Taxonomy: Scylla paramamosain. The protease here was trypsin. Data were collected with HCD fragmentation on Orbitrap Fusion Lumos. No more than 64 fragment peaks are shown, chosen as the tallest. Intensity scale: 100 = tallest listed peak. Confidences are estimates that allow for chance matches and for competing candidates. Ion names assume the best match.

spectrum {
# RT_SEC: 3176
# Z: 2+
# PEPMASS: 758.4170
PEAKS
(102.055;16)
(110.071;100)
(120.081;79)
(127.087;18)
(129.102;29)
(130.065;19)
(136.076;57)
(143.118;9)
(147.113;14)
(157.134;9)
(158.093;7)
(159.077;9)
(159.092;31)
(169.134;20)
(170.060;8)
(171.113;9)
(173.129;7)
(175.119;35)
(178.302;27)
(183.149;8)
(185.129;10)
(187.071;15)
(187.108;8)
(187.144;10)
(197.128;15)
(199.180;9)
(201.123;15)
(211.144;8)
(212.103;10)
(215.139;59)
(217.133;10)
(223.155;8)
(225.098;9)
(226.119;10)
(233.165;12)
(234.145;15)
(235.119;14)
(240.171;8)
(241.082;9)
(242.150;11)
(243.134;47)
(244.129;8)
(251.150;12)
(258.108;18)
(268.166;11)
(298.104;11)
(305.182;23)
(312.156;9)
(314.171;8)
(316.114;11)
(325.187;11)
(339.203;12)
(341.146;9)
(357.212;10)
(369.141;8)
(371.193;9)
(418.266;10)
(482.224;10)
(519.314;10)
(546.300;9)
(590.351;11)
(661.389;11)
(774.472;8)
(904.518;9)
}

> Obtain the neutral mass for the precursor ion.
1514.819 Da, from (m/z − 1.00728) × 2.

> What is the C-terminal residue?
K, lysine.

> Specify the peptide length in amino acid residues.
A total of 15 residues.

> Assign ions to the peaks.
147.113  y1
234.145  y2
305.182  y3
418.266  y4
519.314  y5
590.351  y6
661.389  y7
774.472  y8
243.134  b2
129.102  y1-18
482.224  b5-18
215.139  a2
226.119  internal AAT-18
242.150  internal GAL
244.129  internal AAT
258.108  internal EGA
298.104  internal EEG-18
314.171  internal ALE
316.114  internal EEG
357.212  internal LAAT
371.193  internal EGAL
102.055  E immonium

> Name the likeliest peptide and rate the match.
LEEGALELAATIASK
Estimated probability: 0.99
Also possible: none found